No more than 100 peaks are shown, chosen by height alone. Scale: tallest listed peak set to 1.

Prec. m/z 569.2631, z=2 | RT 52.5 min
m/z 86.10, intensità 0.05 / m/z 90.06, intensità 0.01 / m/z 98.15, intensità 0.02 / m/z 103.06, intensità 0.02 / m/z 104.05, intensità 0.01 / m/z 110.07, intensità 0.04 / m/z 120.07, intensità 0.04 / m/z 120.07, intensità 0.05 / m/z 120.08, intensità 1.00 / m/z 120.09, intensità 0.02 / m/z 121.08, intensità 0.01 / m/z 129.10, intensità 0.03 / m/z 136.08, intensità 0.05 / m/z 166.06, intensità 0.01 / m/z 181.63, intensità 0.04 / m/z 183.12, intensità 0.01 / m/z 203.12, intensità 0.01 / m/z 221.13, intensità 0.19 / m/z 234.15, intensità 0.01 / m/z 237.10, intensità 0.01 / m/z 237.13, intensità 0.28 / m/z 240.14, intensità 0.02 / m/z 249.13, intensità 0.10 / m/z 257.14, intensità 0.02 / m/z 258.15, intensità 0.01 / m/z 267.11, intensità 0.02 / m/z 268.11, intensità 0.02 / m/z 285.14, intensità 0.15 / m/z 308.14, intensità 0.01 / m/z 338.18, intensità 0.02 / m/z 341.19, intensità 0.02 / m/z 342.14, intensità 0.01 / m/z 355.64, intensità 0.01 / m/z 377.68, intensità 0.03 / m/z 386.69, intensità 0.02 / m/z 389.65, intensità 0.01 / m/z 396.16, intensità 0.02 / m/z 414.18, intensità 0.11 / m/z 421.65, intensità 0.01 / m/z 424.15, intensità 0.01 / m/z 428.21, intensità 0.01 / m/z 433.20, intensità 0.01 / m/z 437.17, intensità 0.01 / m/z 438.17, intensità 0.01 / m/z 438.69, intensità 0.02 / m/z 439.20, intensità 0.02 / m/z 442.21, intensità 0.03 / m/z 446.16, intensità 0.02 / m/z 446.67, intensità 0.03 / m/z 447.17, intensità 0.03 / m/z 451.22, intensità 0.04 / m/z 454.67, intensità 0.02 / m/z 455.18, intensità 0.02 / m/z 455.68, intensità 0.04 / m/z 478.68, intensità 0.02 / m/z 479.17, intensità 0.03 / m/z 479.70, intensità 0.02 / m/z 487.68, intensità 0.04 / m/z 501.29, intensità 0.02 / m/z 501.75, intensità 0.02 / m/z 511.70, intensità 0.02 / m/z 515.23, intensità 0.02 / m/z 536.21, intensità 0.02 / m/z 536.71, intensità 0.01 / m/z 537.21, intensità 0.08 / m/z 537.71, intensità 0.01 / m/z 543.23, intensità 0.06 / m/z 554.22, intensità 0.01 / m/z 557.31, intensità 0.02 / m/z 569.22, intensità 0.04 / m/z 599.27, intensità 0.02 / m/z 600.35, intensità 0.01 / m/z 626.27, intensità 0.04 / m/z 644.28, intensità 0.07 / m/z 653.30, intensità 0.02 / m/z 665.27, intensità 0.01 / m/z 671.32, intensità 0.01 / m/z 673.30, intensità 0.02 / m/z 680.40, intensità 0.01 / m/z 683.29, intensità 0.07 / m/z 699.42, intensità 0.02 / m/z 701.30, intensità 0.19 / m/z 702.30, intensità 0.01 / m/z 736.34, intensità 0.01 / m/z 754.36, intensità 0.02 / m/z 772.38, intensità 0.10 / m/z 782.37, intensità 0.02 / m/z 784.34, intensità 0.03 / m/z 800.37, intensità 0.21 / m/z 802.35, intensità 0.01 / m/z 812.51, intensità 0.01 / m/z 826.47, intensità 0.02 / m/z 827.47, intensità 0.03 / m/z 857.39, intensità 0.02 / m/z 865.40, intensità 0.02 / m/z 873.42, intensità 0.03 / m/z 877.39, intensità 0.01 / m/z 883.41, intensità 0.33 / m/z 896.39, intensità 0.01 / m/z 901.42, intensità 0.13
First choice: FHEETGVTFA
Confidence: 99%
Alternatives: nothing close
Modifications: none; Monoisotopic mass: 1136.5138 Da; Intensity explained: 69%; Termini: one end was not made by the enzyme; Residues whose order the peaks leave open: F1-H2
What each peak is:
90.06 y1
110.07 imm. H
120.08 imm. F
121.08 imm. F iso1
221.13 internal TF-CO
237.13 y2
240.14 internal TGV-H2O
249.13 internal TF
257.14 a2
258.15 internal TGV
267.11 internal HE
285.14 b2
338.18 y3
396.16 internal HEE
414.18 b3
442.21 b8-H2O(2+)
451.22 b8(2+)
515.23 a4
543.23 b4
626.27 b5-H2O
644.28 b5
673.30 a6
683.29 b6-H2O
701.30 b6
772.38 a7
800.37 b7
873.42 a8
883.41 b8-H2O
901.42 b8

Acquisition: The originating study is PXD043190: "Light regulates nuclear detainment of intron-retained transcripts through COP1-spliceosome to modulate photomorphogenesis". The sample analysed here came from Arabidopsis thaliana. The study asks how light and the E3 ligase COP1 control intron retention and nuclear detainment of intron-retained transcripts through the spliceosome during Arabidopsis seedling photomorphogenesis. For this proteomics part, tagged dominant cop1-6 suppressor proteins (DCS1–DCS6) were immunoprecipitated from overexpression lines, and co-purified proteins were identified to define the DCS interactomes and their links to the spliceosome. Experimental condition: genotype: DCS2 overexpression (YFP tag); treatment: immunoprecipitation bait DCS2 (YFP tag). Enzyme: trypsin. The instrument in this experiment was Orbitrap Fusion; ions were fragmented by HCD.